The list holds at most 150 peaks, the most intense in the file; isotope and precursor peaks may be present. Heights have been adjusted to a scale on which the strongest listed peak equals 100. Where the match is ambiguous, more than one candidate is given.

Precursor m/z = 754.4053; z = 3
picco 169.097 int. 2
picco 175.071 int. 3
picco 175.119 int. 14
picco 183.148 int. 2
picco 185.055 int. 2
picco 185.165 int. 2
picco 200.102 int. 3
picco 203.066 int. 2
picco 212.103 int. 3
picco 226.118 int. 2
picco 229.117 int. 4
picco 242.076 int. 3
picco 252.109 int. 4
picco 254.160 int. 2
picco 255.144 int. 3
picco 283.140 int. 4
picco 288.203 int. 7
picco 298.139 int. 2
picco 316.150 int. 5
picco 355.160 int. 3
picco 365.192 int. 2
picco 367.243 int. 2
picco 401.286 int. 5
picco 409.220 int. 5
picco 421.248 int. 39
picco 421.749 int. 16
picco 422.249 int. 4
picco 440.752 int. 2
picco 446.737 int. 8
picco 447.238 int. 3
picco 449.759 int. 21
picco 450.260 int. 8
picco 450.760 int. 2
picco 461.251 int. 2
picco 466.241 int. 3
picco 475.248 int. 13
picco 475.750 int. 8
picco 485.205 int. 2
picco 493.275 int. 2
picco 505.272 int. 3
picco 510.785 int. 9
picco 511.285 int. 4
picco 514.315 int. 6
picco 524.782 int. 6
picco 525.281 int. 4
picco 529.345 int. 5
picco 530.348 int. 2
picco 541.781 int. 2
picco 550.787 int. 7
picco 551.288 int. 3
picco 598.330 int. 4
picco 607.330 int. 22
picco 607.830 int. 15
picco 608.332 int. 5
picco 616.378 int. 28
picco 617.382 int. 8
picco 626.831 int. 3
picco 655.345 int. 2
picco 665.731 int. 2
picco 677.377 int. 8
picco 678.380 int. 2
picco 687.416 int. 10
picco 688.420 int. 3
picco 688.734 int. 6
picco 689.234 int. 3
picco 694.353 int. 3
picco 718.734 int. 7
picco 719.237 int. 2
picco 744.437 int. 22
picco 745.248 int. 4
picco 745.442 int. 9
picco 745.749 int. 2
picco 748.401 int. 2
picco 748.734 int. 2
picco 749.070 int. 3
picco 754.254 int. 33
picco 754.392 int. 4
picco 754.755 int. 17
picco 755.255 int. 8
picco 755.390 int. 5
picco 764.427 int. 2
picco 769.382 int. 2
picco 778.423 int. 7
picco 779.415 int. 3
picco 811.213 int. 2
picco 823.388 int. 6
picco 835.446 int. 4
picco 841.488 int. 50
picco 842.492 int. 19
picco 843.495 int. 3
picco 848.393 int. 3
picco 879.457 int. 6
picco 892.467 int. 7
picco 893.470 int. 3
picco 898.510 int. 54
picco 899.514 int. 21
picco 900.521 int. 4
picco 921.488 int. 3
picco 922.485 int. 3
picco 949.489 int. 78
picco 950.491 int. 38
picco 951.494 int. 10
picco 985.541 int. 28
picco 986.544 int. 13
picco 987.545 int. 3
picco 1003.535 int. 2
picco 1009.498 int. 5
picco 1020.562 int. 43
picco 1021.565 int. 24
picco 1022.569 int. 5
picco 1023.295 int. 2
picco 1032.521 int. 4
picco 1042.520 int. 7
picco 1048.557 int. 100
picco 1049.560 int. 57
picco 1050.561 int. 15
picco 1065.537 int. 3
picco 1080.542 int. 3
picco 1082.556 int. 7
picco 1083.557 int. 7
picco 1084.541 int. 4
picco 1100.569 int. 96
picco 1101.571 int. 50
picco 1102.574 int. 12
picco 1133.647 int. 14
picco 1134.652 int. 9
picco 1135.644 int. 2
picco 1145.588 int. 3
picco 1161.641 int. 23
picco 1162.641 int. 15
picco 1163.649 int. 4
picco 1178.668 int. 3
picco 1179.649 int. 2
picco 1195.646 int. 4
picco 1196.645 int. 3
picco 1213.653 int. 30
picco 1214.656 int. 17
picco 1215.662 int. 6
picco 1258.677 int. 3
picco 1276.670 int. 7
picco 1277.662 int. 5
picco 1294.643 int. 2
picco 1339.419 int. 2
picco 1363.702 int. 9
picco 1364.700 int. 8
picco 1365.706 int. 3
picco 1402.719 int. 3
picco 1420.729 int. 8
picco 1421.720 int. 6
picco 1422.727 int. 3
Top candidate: RPIFYTGGGVIN[+0.9840]SGPGASQLLR
Estimated confidence: 0.99
Elemental formula: C101H161N29O30; Monoisotopic mass: 2260.1964 Da; Matched intensity: 86%; Cleavages seen: 20 of 21; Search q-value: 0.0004; Taxon: Paracoccus denitrificans
What each peak is: 175.071 is int. N[+0.9840]S-28; 175.119 is y1; 185.055 is int. N[+0.9840]S-18; 203.066 is int. N[+0.9840]S; 212.103 is int. GPG; 226.118 is int. PGA; 229.117 is int. IN[+0.9840]; 254.160 is b2; 283.140 is int. GPGA; 288.203 is y2; 298.139 is int. IN[+0.9840]S-18; 316.150 is int. IN[+0.9840]S; 367.243 is b3; 401.286 is y3; 409.220 is b7-18^2+; 421.248 is y8^2+; 421.749 is y8^2+ 13C; 422.249 is y8^2+ 13C2; 440.752 is y9-18^2+; 446.737 is b8^2+; 447.238 is b8^2+ 13C; 449.759 is y9^2+; 450.260 is y9^2+ 13C; 450.760 is y9^2+ 13C2; 466.241 is b9-18^2+; 475.248 is b9^2+; 475.750 is b9^2+ 13C; 493.275 is y10^2+; 514.315 is b4; 524.782 is b10^2+; 525.281 is b10^2+ 13C; 529.345 is y4; 530.348 is y4 13C; 541.781 is y11-18^2+; 550.787 is y11^2+; 551.288 is y11^2+ 13C; 598.330 is y12-18^2+; 607.330 is y12^2+; 607.830 is y12^2+ 13C; 608.332 is y12^2+ 13C2; 616.378 is y5; 617.382 is y5 13C; 677.377 is b5; 678.380 is b5 13C; 687.416 is y6; 688.420 is y6 13C; 744.437 is y7; 745.442 is y7 13C; 748.401 is precursor-18^3+; 748.734 is precursor-18^3+ 13C; 749.070 is precursor-18^3+ 13C2; 778.423 is b6; 835.446 is b7; 841.488 is y8; 842.492 is y8 13C; 843.495 is y8 13C2; 892.467 is b8; 893.470 is b8 13C; 898.510 is y9; 899.514 is y9 13C; 900.521 is y9 13C2; 921.488 is a9; 922.485 is a9 13C; 949.489 is b9; 950.491 is b9 13C; 951.494 is b9 13C2; 985.541 is y10; 986.544 is y10 13C; 987.545 is y10 13C2; 1020.562 is a10; 1021.565 is a10 13C; 1022.569 is a10 13C2; 1048.557 is b10; 1049.560 is b10 13C; 1050.561 is b10 13C2; 1082.556 is y11-18; 1083.557 is y11-18 13C; 1100.569 is y11; 1101.571 is y11 13C; 1102.574 is y11 13C2; 1133.647 is a11; 1134.652 is a11 13C; 1161.641 is b11; 1162.641 is b11 13C; 1163.649 is b11 13C2; 1195.646 is y12-18; 1196.645 is y12-18 13C; 1213.653 is y12; 1214.656 is y12 13C; 1215.662 is y12 13C2; 1276.670 is b12; 1277.662 is b12 13C; 1363.702 is b13; 1364.700 is b13 13C; 1365.706 is b13 13C2; 1402.719 is b14-18; 1420.729 is b14; 1421.720 is b14 13C; 1422.727 is b14 13C2

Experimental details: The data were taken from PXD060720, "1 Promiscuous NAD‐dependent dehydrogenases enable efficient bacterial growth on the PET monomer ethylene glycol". The biological source of the sample is Paracoccus denitrificans SD1. The study asks which enzymes let Paracoccus denitrificans grow on the PET monomer ethylene glycol. Label-free whole-cell proteomics compared cells grown on ethylene glycol with cells grown on glyoxylate, and also profiled laboratory-evolved strains grown on ethylene glycol. Sample details: material: cells. Protease used: trypsin. Instrument used: Orbitrap Exploris 480. Fragmentation used: HCD.